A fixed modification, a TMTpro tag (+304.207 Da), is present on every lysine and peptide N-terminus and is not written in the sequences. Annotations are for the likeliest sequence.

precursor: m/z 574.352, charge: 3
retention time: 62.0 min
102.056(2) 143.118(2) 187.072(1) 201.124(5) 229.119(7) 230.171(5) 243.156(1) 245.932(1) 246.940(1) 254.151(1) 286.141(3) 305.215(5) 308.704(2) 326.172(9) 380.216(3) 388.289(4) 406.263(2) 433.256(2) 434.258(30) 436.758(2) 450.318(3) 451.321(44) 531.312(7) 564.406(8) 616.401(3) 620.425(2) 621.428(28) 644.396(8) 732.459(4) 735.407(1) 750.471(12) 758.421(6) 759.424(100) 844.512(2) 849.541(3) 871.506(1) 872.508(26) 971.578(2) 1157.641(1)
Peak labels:
  102.056 immonium E
  187.072 int EG
  201.124 int ID-CO
  229.119 int ID
  286.141 int VEG
  305.215 tag ion
  326.172 int PID
  406.263 a1
  434.258 b1
  451.321 y1
  531.312 b2
  564.406 y2
  616.401 a3
  621.428 y3
  644.396 b3
  732.459 y4-H2O
  750.471 y4
  759.424 b4
  844.512 a5
  849.541 y5
  872.508 b5
  971.578 b6
  1157.641 b8
Candidate: EPIDIVEGIK [99%]
Formula: C66[13C]14H135N13[15N]4O23
Theoretical neutral mass: 1720.0268 Da
Intensity explained: 89%
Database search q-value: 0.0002
Protein: Succinate--CoA ligase [ADP-forming] subunit beta, mitochondrial (Sucla2, Q9Z2I9)
Protein positions: 206-215

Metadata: Taxon: Mus musculus. Experimental condition: material: heart tissue; fraction: 31. The protease here was trypsin. Mass spectrometer Q Exactive HF, fragmentation HCD.